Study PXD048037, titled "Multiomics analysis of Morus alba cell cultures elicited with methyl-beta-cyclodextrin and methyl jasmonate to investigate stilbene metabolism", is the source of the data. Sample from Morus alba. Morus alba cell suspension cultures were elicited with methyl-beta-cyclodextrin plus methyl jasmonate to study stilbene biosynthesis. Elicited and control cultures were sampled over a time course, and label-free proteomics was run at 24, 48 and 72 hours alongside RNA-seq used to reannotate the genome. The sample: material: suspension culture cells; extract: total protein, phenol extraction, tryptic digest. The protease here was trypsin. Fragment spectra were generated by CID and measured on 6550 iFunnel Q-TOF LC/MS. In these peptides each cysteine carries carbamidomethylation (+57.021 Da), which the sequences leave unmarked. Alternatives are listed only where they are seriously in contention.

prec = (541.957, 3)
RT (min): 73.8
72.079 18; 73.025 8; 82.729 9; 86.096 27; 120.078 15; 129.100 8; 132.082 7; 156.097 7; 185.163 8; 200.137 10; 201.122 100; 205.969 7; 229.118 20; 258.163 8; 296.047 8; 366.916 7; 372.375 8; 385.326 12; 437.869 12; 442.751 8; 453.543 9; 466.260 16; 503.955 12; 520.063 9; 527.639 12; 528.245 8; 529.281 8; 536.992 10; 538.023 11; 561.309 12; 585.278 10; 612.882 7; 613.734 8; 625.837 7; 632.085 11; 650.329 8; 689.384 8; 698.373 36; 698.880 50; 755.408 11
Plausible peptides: none found
Observed mass: 1622.849 Da